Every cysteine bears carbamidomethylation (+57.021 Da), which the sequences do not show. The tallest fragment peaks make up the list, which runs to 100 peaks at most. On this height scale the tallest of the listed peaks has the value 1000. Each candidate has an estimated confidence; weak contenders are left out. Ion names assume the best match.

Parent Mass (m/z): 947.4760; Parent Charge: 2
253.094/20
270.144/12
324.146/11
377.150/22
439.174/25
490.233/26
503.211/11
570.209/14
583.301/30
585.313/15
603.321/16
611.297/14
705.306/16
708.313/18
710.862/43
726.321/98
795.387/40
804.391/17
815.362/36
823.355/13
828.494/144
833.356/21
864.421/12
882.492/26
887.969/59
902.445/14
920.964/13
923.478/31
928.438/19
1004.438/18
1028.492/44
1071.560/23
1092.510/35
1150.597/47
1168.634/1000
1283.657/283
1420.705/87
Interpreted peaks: 828.494 is y8; 1168.634 is y11; 1283.657 is y12; 1420.705 is y13; 710.862 is y13++; 611.297 is b5; 726.321 is b6; 795.387 is y14-NH3++; 270.144 is b3-H2O; 708.313 is b6-H2O; 583.301 is a5; 253.094 is HD internal; 324.146 is WH internal; 439.174 is WHD internal
Putative IDs: {"TSVWHDPNEPAIVSVSR": "90%"}
Formula: C83H128N24O27
Calculated mass: 1892.9381 Da
Precursor mass error: -0.3 ppm
Cleavages seen: 4 of 16
Order not fixed by the main ion series: T1-W4, P7-E9, P10-R17

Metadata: Species in the dataset: Homo sapiens and Toxoplasma gondii RH. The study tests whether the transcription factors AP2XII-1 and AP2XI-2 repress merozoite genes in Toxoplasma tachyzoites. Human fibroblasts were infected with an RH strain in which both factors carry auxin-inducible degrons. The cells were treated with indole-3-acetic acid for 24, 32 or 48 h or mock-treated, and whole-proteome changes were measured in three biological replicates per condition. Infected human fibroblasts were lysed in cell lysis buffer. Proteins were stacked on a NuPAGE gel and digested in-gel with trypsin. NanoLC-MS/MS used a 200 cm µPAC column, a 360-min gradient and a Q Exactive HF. Recorded for this sample: strain: RH AP2XII-1 mAID / AP2XI-2 mAID; material: infected human foreskin fibroblast cells; genotype: AP2XII-1 and AP2XI-2 conditional double knockdown (auxin-inducible degron); treatment: indole-3-acetic acid (AP2 depletion); time: 48 h; medium: DMEM with 10% fetal bovine serum. The digesting enzyme was trypsin. Instrument for these spectra: Q Exactive HF.